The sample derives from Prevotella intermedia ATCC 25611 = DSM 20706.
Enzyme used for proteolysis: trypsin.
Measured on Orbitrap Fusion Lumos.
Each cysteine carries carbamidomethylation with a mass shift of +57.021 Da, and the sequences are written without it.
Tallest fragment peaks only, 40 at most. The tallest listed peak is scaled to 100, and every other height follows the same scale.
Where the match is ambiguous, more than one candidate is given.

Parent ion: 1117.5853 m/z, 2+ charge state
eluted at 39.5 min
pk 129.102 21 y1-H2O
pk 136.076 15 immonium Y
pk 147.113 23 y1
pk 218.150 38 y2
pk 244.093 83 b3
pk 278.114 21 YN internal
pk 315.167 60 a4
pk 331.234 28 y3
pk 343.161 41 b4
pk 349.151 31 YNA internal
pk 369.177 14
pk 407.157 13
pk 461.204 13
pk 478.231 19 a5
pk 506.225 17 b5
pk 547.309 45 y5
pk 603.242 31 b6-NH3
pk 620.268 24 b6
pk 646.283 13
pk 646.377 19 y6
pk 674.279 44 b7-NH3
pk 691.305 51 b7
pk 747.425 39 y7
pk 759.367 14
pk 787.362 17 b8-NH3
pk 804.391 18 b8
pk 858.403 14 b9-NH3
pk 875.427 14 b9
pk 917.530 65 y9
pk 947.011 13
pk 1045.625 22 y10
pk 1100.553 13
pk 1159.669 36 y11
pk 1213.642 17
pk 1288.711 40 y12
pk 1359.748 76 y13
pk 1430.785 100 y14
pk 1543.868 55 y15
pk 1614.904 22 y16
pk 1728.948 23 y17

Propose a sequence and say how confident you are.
{"AGDVYNALAAENKGLTVSEIAK": 0.99}